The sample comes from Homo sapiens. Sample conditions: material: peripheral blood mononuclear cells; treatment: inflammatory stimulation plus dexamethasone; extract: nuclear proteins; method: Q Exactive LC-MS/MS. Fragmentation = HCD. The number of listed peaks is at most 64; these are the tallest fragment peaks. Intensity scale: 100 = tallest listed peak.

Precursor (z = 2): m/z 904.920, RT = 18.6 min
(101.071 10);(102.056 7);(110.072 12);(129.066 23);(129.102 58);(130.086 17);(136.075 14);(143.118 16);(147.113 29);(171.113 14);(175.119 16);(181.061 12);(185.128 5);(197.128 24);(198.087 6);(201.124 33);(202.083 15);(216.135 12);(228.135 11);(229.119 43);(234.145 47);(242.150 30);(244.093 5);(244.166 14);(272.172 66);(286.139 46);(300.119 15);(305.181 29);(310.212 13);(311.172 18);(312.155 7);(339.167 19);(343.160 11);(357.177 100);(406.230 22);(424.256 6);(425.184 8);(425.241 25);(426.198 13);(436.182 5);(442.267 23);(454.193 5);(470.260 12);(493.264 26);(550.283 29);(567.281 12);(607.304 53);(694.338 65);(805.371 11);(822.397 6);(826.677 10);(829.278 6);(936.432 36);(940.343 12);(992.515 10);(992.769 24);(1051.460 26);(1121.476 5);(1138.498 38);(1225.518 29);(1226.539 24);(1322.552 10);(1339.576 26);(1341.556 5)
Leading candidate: AGLDLNSSDNQSGGSTASK
Match confidence: almost certain
PTMs: none
Elemental formula: C70H117N23O33
Intensity explained: 72%
From protein: ATP-dependent RNA helicase DDX3X (DDX3X, O00571)
Position in protein: 17-35
Species: Homo sapiens
Peak identities:
(101.071 10) = a2;(102.056 7) = unknown;(110.072 12) = unknown;(129.066 23) = b2;(129.102 58) = y1-H2O;(130.086 17) = y1-NH3;(136.075 14) = unknown;(143.118 16) = internal GL-CO;(147.113 29) = y1;(171.113 14) = internal GL;(175.119 16) = unknown;(181.061 12) = unknown;(185.128 5) = unknown;(197.128 24) = unknown;(198.087 6) = unknown;(201.124 33) = internal LD-CO;(202.083 15) = internal NS;(216.135 12) = y2-H2O;(228.135 11) = internal LN;(229.119 43) = internal LD;(234.145 47) = y2;(242.150 30) = b3;(244.093 5) = unknown;(244.166 14) = unknown;(272.172 66) = unknown;(286.139 46) = internal GLD;(300.119 15) = unknown;(305.181 29) = y3;(310.212 13) = unknown;(311.172 18) = unknown;(312.155 7) = unknown;(339.167 19) = b4-H2O;(343.160 11) = internal DLN;(357.177 100) = b4;(406.230 22) = y4;(424.256 6) = unknown;(425.184 8) = unknown;(425.241 25) = unknown;(426.198 13) = unknown;(436.182 5) = unknown;(442.267 23) = a5;(454.193 5) = unknown;(470.260 12) = b5;(493.264 26) = y5;(550.283 29) = y6;(567.281 12) = b6-NH3;(607.304 53) = y7;(694.338 65) = y8;(805.371 11) = y9-NH3;(822.397 6) = y9;(826.677 10) = unknown;(829.278 6) = unknown;(936.432 36) = y10;(940.343 12) = unknown;(992.515 10) = unknown;(992.769 24) = unknown;(1051.460 26) = y11;(1121.476 5) = y12-NH3;(1138.498 38) = y12;(1225.518 29) = y13;(1226.539 24) = unknown;(1322.552 10) = y14-NH3;(1339.576 26) = y14;(1341.556 5) = unknown